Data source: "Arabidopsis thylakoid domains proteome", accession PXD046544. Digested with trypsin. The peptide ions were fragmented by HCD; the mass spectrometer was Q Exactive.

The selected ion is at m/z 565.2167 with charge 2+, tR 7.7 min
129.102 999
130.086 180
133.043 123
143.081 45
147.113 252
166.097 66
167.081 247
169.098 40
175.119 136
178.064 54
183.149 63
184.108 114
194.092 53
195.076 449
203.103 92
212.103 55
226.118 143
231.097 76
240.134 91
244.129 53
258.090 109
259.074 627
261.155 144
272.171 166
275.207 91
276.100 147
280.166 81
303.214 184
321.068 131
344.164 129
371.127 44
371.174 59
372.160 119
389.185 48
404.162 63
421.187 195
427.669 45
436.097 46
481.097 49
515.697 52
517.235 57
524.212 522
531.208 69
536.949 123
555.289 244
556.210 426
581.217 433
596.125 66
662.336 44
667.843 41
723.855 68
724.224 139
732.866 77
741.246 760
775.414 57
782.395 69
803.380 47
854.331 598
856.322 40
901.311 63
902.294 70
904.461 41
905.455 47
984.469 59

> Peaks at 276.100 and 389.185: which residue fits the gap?
Gap of 113.085 observed, consistent with residue mass 113.084 for leucine or isoleucine (L/I).

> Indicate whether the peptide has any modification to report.
Yes; oxidation on M2, carbamidomethylation on C4, carbamidomethylation on C5 and carbamidomethylation on C6.

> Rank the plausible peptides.
QM[Oxidation]IC[Carbamidomethyl]C[Carbamidomethyl]C[Carbamidomethyl]NK
Posterior probability: 99%

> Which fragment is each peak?
- 129.102: y1-H2O
- 741.246: y5
- 259.074: b2-NH3
- 854.331: y6
- 581.217: y4
- 556.210: parent-H2O 2+
- 147.113: y1
- 421.187: y3
- 130.086: y1-NH3
- 276.100: b2
- 261.155: y2
- 724.224: y5-NH3
- 321.068: int. C[Carbamidomethyl]C[Carbamidomethyl]
- 133.043: immonium C(cam)
- 372.160: b3-NH3
- 258.090: b2-H2O
- 531.208: b4-H2O
- 404.162: y3-NH3
- 371.174: b3-H2O
- 212.103: b2-CH4SO
- 244.129: y2-NH3
- 481.097: int. C[Carbamidomethyl]C[Carbamidomethyl]C[Carbamidomethyl]
- 389.185: b3
- 427.669: y6 2+
- 371.127: y5 2+

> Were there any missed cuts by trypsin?
Missed sites: 0.

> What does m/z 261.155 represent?
The m/z 261.155 peak is y2, meaning the last 2 residues (NK), charge 1+.

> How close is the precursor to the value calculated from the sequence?
Using the theoretical m/z of 565.2165, one obtains an error of +0.4 ppm.

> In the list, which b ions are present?
b2 and b3.